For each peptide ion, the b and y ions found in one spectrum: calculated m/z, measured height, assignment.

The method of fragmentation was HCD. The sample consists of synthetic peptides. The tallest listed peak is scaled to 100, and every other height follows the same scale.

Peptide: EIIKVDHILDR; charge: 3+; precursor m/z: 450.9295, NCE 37
175.12|98 (y1+)
243.13|12 (b2+)
258.66|1 (y4++)
290.15|18 (y2+)
327.19|26 (y5++)
356.22|1 (b3+)
384.70|18 (y6++)
403.23|100 (y3+)
434.24|13 (y7++)
498.29|32 (y8++)
516.31|68 (y4+)
554.83|6 (y9++)
583.38|1 (b5+)
653.37|64 (y5+)
698.41|2 (b6+)
768.40|42 (y6+)
835.47|2 (b7+)
867.47|37 (y7+)
995.56|6 (y8+)

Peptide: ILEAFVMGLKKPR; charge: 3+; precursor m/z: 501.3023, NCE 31
175.12|3 (y1+)
227.18|19 (b2+)
272.17|7 (y2+)
349.74|2 (y6++)
356.22|2 (b3+)
400.27|6 (y3+)
415.26|7 (y7++)
427.26|1 (b4+)
464.79|9 (y8++)
528.36|7 (y4+)
538.33|19 (y9++)
573.84|32 (y10++)
638.37|100 (y11++)
641.45|2 (y5+)
694.91|45 (y12++)
698.47|18 (y6+)
829.51|20 (y7+)
928.58|7 (y8+)
1075.64|2 (y9+)
1146.68|1 (y10+)

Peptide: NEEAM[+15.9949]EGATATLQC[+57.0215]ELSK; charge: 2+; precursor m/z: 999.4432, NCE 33
147.11|16 (y1+)
234.14|42 (y2+)
244.09|100 (b2+)
347.23|23 (y3+)
373.14|87 (b3+)
444.17|63 (b4+)
476.27|20 (y4+)
591.21|19 (b5+)
636.30|76 (y5+)
720.25|7 (b6+)
764.36|63 (y6+)
877.44|53 (y7+)
978.49|84 (y8+)
1049.53|69 (y9+)
1150.58|87 (y10+)
1221.61|32 (y11+)
1278.64|98 (y12+)
1407.68|49 (y13+)
1554.71|13 (y14+)
1625.75|5 (y15+)

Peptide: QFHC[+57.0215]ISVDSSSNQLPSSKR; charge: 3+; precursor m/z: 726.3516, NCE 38
175.12|29 (y1+)
287.67|8 (y5++)
390.25|5 (y3+)
413.19|6 (b3+)
477.28|9 (y4+)
494.22|5 (b8++)
573.22|7 (b4+)
574.33|100 (y5+)
686.31|6 (b5+)
687.41|23 (y6+)
773.34|5 (b6+)
815.47|9 (y7+)
929.52|8 (y8+)
987.44|5 (b8+)
1305.64|5 (y12+)

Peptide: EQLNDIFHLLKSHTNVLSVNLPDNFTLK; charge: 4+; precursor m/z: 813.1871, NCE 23
147.11|4 (y1+)
258.11|7 (b2+)
260.20|1 (y2+)
361.24|2 (y3+)
417.72|31 (y7++)
474.26|5 (y8++)
508.31|2 (y4+)
622.36|3 (y5+)
630.67|1 (b16+++)
668.36|2 (b17+++)
697.37|3 (b18+++)
737.38|5 (y6+)
768.41|12 (b20+++)
788.42|1 (b13++)
806.10|7 (b21+++)
834.44|100 (y7+)
895.96|1 (b15++)
906.49|2 (y16++)
922.50|1 (y24+++)
945.50|4 (b16++)
947.52|9 (y8+)
960.52|2 (y25+++)
998.21|5 (y26+++)
1002.04|4 (b17++)
1014.05|2 (y18++)
1045.56|7 (b18++)
1061.56|17 (y9+)
1095.09|9 (b19++)
1110.56|1 (b9+)
1152.11|26 (b20++)
1160.63|2 (y10+)
1208.65|8 (b21++)
1223.64|2 (b10+)
1247.66|5 (y11+)
1360.75|1 (y12+)

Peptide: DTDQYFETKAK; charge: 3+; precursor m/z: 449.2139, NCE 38
147.11|51 (y1+)
217.08|58 (b2+)
218.15|77 (y2+)
224.15|8 (y4++)
332.11|7 (b3+)
346.24|47 (y3+)
362.21|13 (y6++)
447.29|100 (y4+)
460.17|7 (b4+)
576.34|87 (y5+)
623.23|6 (b5+)
723.40|69 (y6+)
886.47|35 (y7+)

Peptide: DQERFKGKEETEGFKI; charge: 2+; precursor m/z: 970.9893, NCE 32
244.09|9 (b2+)
260.20|64 (y2+)
464.29|25 (y4+)
529.24|18 (b4+)
624.30|8 (b10++)
674.83|8 (b11++)
676.30|10 (b5+)
694.38|18 (y6+)
739.35|23 (b12++)
767.86|28 (b13++)
784.93|14 (y13++)
804.40|26 (b6+)
823.42|11 (y7+)
841.39|79 (b14++)
861.42|10 (b7+)
905.44|100 (b15++)
913.48|48 (y15++)
989.52|19 (b8+)
1118.56|17 (b9+)
1137.58|11 (y10+)
1247.60|14 (b10+)
1477.69|11 (b12+)

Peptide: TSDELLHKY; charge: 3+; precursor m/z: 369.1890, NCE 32
182.08|66 (y1+)
189.09|10 (b2+)
224.12|5 (y3++)
280.66|4 (y4++)
304.11|8 (b3+)
310.18|100 (y2+)
401.73|3 (y6++)
433.16|3 (b4+)
447.24|74 (y3+)
459.24|9 (y7++)
502.76|8 (y8++)
560.32|28 (y4+)
673.40|21 (y5+)
802.45|8 (y6+)
917.47|3 (y7+)

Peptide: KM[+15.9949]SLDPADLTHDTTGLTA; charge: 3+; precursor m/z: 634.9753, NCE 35
191.10|100 (y2+)
276.14|8 (b2+)
304.19|2 (y3+)
344.67|8 (b6++)
363.17|2 (b3+)
380.19|2 (b7++)
437.70|3 (b8++)
462.26|1 (y5+)
476.25|4 (b4+)
591.28|40 (b5+)
613.30|3 (b11++)
670.81|20 (b12++)
721.34|9 (b13++)
759.37|13 (b7+)
771.86|5 (b14++)
800.37|46 (b15++)
814.39|2 (y16++)
856.91|14 (b16++)
874.40|9 (b8+)
987.48|3 (b9+)
1088.53|5 (b10+)

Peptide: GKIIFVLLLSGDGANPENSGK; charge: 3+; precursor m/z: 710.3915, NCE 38
147.11|38 (y1+)
186.12|25 (b2+)
204.13|14 (y2+)
291.17|19 (y3+)
299.21|13 (b3+)
316.16|9 (y6++)
405.21|28 (y4+)
412.29|17 (b4+)
534.25|7 (y5+)
559.36|9 (b5+)
631.30|100 (y6+)
658.43|31 (b6+)
745.35|30 (y7+)
771.51|35 (b7+)
873.41|15 (y9+)
884.60|18 (b8+)
1045.45|9 (y11+)
1132.49|11 (y12+)

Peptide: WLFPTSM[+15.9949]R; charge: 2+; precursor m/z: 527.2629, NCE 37
175.12|43 (y1+)
300.17|80 (b2+)
304.15|50 (y5++)
322.15|3 (y2+)
377.68|6 (y6++)
409.19|9 (y3+)
447.24|9 (b3+)
510.23|22 (y4+)
544.29|45 (b4+)
607.29|100 (y5+)
754.36|48 (y6+)
867.44|10 (y7+)

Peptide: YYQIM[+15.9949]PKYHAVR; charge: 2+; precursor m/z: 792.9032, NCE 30
175.12|17 (y1+)
327.13|9 (b2+)
345.22|5 (y3+)
455.19|48 (b3+)
482.28|7 (y4+)
565.81|7 (y9++)
568.28|8 (b4+)
629.84|17 (y10++)
645.35|16 (y5+)
711.37|10 (y11++)
715.31|7 (b5+)
870.49|100 (y7+)
1017.53|28 (y8+)
1130.61|9 (y9+)

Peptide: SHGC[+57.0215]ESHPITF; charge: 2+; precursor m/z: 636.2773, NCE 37
166.09|8 (y1+)
225.10|100 (b2+)
267.13|28 (y2+)
282.12|12 (b3+)
380.22|2 (y3+)
398.15|40 (b7++)
442.15|7 (b4+)
446.67|9 (b8++)
477.27|13 (y4+)
503.21|5 (b9++)
553.74|1 (b10++)
571.19|43 (b5+)
592.76|3 (y10++)
614.33|2 (y5+)
658.22|24 (b6+)
701.36|1 (y6+)
795.28|35 (b7+)
830.40|1 (y7+)
892.34|1 (b8+)
990.43|1 (y8+)
1005.42|1 (b9+)
1047.46|11 (y9+)

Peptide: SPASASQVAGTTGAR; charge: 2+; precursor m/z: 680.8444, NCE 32
175.12|6 (y1+)
185.09|37 (b2+)
246.16|1 (y2+)
256.13|44 (b3+)
303.18|5 (y3+)
343.16|22 (b4+)
404.23|8 (y4+)
414.20|16 (b5+)
474.25|1 (y10++)
501.23|7 (b6+)
505.27|6 (y5+)
553.28|1 (y12++)
562.29|44 (y6+)
629.29|10 (b7+)
633.33|90 (y7+)
637.33|19 (y14++)
728.36|10 (b8+)
732.40|59 (y8+)
799.39|3 (b9+)
860.46|37 (y9+)
947.49|100 (y10+)
1018.53|49 (y11+)
1105.56|59 (y12+)
1176.60|32 (y13+)